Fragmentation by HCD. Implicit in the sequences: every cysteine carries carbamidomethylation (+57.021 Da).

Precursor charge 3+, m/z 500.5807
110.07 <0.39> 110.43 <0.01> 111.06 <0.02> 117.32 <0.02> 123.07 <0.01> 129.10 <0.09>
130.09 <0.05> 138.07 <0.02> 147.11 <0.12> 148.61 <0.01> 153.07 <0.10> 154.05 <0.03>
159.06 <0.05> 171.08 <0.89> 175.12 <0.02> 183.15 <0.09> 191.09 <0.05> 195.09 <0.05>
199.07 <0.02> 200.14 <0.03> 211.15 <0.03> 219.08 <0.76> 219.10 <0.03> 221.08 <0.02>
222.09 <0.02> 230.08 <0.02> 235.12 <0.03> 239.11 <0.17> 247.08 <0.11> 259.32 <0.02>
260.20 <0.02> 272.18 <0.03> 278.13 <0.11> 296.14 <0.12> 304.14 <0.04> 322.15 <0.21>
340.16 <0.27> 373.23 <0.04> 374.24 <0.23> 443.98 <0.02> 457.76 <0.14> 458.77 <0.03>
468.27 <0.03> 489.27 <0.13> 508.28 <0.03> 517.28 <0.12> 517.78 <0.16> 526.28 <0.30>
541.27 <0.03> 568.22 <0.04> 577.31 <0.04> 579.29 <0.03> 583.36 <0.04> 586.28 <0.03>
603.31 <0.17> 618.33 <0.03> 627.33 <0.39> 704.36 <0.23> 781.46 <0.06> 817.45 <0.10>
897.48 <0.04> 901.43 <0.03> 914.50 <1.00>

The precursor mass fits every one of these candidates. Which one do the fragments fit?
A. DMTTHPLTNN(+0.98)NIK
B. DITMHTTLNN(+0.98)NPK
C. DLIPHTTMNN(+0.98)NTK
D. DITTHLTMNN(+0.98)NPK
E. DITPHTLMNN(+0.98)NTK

Answer: A

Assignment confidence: fairly confident, 90%
Next best: DMTTHPLTNNN(+0.98)IK | doubtful, 5%
Interpreted peaks (first sequence): 110.07: imm. H, 129.10: y1-18, 130.09: y1-17, 147.11: y1, 183.15: internal PL-28, 211.15: internal PL, 219.08: a2, 230.08: internal NN(+0.98), 235.12: internal HP, 239.11: internal TH, 247.08: b2, 260.20: y2, 322.15: internal TTH-18, 340.16: internal TTH, 374.24: y3, 457.76: y8^2+, 489.27: y4, 517.28: y9-18^2+, 517.78: y9-18^2+ iso1, 526.28: y9^2+, 541.27: internal PLTNN(+0.98), 568.22: b5-18, 586.28: y5-17, 603.31: y5, 618.33: y11-18^2+, 627.33: y11^2+, 704.36: y6, 817.45: y7, 897.48: y8-17, 914.50: y8